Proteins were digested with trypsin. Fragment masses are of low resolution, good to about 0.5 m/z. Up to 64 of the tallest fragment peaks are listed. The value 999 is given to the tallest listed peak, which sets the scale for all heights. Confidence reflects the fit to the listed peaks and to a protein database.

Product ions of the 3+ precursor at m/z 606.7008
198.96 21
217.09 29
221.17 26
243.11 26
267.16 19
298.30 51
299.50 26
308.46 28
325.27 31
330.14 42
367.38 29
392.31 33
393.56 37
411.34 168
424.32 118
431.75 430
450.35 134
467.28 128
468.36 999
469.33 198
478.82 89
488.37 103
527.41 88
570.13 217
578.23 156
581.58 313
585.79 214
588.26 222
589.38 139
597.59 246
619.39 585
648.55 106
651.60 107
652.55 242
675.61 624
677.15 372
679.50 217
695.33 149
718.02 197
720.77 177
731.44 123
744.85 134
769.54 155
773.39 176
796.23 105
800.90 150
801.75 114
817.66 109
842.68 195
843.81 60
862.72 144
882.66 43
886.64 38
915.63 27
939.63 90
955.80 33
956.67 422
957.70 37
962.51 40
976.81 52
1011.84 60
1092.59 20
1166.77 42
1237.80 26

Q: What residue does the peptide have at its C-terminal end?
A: It is arginine (R).

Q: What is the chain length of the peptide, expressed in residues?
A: Its length is 17 residues.

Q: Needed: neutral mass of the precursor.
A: With 1.00728 as the proton mass, (m/z − 1.00728) × 3 = 1817.081 Da.

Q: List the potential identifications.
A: QLNIPIYGGPLALGLIR[+10.0083]
Posterior probability: 99%

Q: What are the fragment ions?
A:
468.36: y4
675.61: y13^2+
619.39: b12^2+
431.75: y8^2+
956.67: b9
581.58: y5
652.55: y6
679.50: b6
842.68: b7
411.34: y3
862.72: y8
450.35: b8^2+ or y4-18
817.66: b16^2+
651.60: a6
478.82: b9^2+
527.41: b10^2+
843.81: b7 13C
976.81: y10
298.30: y2
882.66: b8-17
1166.77: b11
957.70: b9 13C
1237.80: b12

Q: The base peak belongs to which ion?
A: It is y4 at m/z 468.36: the last 4 residues (GLIR), charge 1+.

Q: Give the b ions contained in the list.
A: b6, b7, b9, b10, b11, b12 and b16.